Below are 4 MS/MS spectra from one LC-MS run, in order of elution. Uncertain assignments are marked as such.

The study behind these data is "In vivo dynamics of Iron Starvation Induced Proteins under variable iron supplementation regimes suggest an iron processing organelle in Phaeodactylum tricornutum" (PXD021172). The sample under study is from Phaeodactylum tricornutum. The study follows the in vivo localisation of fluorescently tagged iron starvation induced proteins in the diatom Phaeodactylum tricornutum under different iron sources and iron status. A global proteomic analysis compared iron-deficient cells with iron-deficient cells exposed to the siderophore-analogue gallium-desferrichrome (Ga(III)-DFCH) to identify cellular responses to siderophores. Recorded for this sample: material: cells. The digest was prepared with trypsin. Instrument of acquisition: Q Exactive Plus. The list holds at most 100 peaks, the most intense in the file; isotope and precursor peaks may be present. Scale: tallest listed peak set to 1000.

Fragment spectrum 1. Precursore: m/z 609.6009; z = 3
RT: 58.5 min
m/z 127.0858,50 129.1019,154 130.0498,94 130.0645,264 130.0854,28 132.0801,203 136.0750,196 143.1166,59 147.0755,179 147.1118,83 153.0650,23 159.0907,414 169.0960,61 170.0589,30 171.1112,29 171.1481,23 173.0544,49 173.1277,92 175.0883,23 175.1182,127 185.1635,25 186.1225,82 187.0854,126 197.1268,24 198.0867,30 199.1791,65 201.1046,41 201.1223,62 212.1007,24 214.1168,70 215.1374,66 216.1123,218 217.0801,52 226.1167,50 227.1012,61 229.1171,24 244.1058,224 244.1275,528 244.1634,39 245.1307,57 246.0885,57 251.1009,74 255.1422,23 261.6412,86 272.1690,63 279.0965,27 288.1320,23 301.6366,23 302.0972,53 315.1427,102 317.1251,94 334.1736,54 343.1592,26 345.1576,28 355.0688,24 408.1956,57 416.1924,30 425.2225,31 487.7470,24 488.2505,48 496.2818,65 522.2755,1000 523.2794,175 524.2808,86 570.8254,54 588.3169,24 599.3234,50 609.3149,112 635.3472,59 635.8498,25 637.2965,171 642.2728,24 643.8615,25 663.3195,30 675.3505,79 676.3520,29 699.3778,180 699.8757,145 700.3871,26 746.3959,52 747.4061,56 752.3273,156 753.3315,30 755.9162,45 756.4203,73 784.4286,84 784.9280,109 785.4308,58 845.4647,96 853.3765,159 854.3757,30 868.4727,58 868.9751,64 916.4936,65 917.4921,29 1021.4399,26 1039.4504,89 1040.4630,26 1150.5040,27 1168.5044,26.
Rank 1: GWAMNVEWTDDPH[+15.9949]PR
Estimated probability: 0.75
Not ruled out: none
Annotation:
- 159.0907: immonium W
- 175.1182: y1
- 216.1123: a2
- 244.1058: b2
- 255.1422: y2-NH3
- 261.6412: y4^2
- 272.1690: y2
- 315.1427: b3
- 317.1251: int AMN
- 343.1592: int NVE
- 345.1576: int MNV
- 408.1956: y3-NH3
- 416.1924: int AMNV
- 425.2225: y3
- 522.2755: y4
- 523.2794: y4+i
- 524.2808: y4+2i
- 637.2965: y5
- 642.2728: b6-NH3
- 752.3273: y6
- 753.3315: y6+i
- 853.3765: y7
- 854.3757: y7+i
- 1021.4399: y8-H2O
- 1039.4504: y8
- 1040.4630: y8+i
- 1168.5044: y9

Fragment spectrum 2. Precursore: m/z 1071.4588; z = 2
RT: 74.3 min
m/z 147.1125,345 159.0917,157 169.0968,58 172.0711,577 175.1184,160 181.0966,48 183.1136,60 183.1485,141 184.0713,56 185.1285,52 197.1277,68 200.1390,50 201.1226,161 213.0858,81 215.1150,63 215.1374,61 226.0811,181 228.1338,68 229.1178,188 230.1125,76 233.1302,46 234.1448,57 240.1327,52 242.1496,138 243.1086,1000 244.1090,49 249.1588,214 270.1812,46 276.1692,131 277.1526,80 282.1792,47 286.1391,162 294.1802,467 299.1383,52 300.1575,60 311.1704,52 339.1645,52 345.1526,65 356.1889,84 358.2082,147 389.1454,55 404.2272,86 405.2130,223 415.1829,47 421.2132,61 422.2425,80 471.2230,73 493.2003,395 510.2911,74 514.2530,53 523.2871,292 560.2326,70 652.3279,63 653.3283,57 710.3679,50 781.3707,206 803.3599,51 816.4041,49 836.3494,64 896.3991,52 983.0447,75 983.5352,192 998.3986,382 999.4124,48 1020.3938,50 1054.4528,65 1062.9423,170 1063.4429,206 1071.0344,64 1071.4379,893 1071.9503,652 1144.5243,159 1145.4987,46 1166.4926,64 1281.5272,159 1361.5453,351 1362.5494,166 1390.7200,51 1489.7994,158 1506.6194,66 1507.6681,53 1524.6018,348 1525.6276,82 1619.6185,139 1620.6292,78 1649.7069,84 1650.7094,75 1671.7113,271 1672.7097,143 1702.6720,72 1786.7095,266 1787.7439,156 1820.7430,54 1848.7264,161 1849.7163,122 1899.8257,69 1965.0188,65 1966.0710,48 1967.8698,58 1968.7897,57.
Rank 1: NGAIDFGWDTFDEETQFK with a sodium ion in place of a proton (+21.982 Da) (unlocalised)
Estimated probability: 0.90
Not ruled out: none
Annotation:
- 147.1125: y1
- 159.0917: immonium W
- 172.0711: b2
- 185.1285: int AI
- 201.1226: int ID-CO
- 215.1150: a3
- 226.0811: b3-NH3
- 229.1178: int ID
- 230.1125: int TQ
- 242.1496: int GAI
- 243.1086: b3
- 244.1090: int GW
- 276.1692: y2-H2O
- 277.1526: y2-NH3
- 294.1802: y2
- 300.1575: int AID
- 339.1645: b4-NH3
- 356.1889: b4
- 404.2272: y3-H2O
- 405.2130: y3-NH3
- 422.2425: y3
- 471.2230: b5
- 523.2871: y4
- 652.3279: y5
- 781.3707: y6
- 836.3494: y13^2
- 896.3991: y7
- 998.3986: b9
- 1062.9423: p-NH3^2
- 1063.4429: p-NH3^2+i
- 1144.5243: y9
- 1281.5272: y10
- 1361.5453: b12
- 1362.5494: b12+i
- 1506.6194: y12-H2O
- 1524.6018: y12
- 1619.6185: b14
- 1620.6292: b14+i
- 1671.7113: y13
- 1672.7097: y13+i
- 1702.6720: b15-H2O
- 1786.7095: y14
- 1820.7430: a16
- 1848.7264: b16
- 1849.7163: b16+i
- 1899.8257: y15

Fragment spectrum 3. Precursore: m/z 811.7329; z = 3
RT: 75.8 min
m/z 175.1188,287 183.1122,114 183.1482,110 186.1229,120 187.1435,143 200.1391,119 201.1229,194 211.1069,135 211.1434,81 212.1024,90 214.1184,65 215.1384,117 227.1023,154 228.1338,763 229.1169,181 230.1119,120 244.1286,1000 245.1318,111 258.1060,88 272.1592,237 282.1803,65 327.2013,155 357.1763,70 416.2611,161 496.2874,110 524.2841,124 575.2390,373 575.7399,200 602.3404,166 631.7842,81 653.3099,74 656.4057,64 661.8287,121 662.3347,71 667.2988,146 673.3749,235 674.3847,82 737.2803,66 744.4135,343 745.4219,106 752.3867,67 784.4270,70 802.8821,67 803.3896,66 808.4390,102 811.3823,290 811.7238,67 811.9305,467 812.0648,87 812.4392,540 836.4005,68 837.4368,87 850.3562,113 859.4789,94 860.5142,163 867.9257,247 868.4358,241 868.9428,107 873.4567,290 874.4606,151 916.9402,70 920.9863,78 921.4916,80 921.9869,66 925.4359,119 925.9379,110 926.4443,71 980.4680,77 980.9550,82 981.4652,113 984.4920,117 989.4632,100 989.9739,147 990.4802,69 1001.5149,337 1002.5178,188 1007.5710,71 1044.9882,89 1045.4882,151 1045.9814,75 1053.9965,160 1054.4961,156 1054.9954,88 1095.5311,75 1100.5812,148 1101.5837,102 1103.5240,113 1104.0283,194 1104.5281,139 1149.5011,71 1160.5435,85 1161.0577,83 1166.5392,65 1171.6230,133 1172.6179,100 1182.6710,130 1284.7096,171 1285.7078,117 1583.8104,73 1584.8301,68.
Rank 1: INVEQDLPSDLAVQEAAWGLAR with a potassium ion in place of a proton (+37.956 Da) (unlocalised)
Estimated probability: 0.90
Not ruled out: none
Source protein: Fructose-bisphosphate aldolase (PTTT1_LOCUS32961, A0A8J9TRB0) | Species: Phaeodactylum tricornutum
Annotation:
- 175.1188: y1
- 183.1482: int LP-CO
- 186.1229: int NV-CO
- 200.1391: a2
- 201.1229: int VE-CO
- 211.1069: b2-NH3
- 211.1434: int LP
- 214.1184: int NV
- 228.1338: b2
- 229.1169: int VE
- 230.1119: int EQ-CO
- 258.1060: int EQ
- 327.2013: b3
- 357.1763: int VEQ
- 416.2611: y4
- 602.3404: y5
- 673.3749: y6
- 737.2803: b6
- 744.4135: y7
- 745.4219: y7+i
- 873.4567: y8
- 874.4606: y8+i
- 925.4359: y17^2
- 925.9379: y17^2+i
- 926.4443: y17^2+2i
- 980.4680: y18-H2O^2
- 980.9550: y18-NH3^2
- 981.4652: y18-NH3^2+i
- 984.4920: y9-NH3
- 989.4632: y18^2
- 1001.5149: y9
- 1002.5178: y9+i
- 1044.9882: y19-H2O^2
- 1045.4882: y19-NH3^2
- 1045.9814: y19-NH3^2+i
- 1053.9965: y19^2
- 1054.4961: y19^2+i
- 1054.9954: y19^2+2i
- 1100.5812: y10
- 1101.5837: y10+i
- 1103.5240: y20^2
- 1104.0283: y20^2+i
- 1104.5281: y20^2+2i
- 1160.5435: y21^2
- 1171.6230: y11
- 1172.6179: y11+i
- 1284.7096: y12
- 1285.7078: y12+i
- 1583.8104: y15

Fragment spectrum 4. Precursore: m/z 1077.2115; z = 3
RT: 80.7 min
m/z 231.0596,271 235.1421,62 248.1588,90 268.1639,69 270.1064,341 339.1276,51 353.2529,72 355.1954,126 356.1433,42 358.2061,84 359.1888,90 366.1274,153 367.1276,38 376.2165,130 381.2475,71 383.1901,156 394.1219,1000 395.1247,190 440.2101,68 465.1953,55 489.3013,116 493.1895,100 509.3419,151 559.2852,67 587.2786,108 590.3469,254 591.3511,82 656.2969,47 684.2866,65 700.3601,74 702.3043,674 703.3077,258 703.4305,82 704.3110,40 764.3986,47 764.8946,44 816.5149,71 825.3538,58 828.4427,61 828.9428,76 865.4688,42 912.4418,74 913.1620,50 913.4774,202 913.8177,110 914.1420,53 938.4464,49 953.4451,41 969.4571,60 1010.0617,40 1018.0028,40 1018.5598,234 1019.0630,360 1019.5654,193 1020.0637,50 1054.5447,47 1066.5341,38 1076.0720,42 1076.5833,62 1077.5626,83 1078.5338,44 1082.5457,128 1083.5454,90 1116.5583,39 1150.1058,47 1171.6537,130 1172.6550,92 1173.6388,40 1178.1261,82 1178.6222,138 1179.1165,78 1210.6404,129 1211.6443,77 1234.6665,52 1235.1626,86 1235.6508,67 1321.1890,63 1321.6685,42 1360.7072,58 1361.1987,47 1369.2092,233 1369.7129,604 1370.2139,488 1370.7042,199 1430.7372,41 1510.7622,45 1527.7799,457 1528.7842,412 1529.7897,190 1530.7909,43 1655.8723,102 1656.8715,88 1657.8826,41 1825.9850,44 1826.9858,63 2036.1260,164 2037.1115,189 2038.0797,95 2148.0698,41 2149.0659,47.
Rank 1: DDYVPGDLGFDPLGLKPSD[+57.0215]PEELITLQTK
Estimated probability: 0.90
Not ruled out: none
Mods: carbamidomethylation on D19 | Molecular formula: C145H225N33O50 | Bond coverage: 17 of 28 | Source protein: Uncharacterized protein (PTTT1_LOCUS39300, A0A8J9SEX7) | Species: Phaeodactylum tricornutum | Order not shown by the fragments: P5-D7, G9-D11, P12-L13, G14-L15, S18-D19, P20-E22, T28-K29
Annotation:
- 231.0596: b2
- 248.1588: y2
- 268.1639: int PLG
- 270.1064: int D[+57.0215]P
- 356.1433: int PEE
- 358.2061: y3-H2O
- 359.1888: y3-NH3
- 366.1274: a3
- 367.1276: a3+i
- 376.2165: y3
- 381.2475: int PLGL
- 383.1901: int PGDL
- 394.1219: b3
- 395.1247: b3+i
- 440.2101: int PGDLG
- 465.1953: a4
- 489.3013: y4
- 493.1895: b4
- 509.3419: int PLGLK
- 587.2786: int PGDLGF
- 590.3469: y5
- 591.3511: y5+i
- 703.4305: y6
- 764.3986: y13^2
- 764.8946: y13^2+i
- 816.5149: y7
- 828.4427: y14^2
- 828.9428: y14^2+i
- 1010.0617: y18-NH3^2
- 1018.5598: y18^2
- 1019.0630: y18^2+i
- 1019.5654: y18^2+2i
- 1020.0637: y18^2+3i
- 1171.6537: y10
- 1172.6550: y10+i
- 1178.1261: y21^2
- 1178.6222: y21^2+i
- 1179.1165: y21^2+2i
- 1234.6665: y22^2
- 1235.1626: y22^2+i
- 1360.7072: y25-NH3^2
- 1361.1987: y25-NH3^2+i
- 1369.2092: y25^2
- 1369.7129: y25^2+i
- 1370.2139: y25^2+2i
- 1370.7042: y25^2+3i
- 1430.7372: y12
- 1510.7622: y13-NH3
- 1527.7799: y13
- 1528.7842: y13+i
- 1529.7897: y13+2i
- 1530.7909: y13+3i
- 1655.8723: y14
- 1656.8715: y14+i
- 1657.8826: y14+2i
- 1825.9850: y16
- 1826.9858: y16+i
- 2036.1260: y18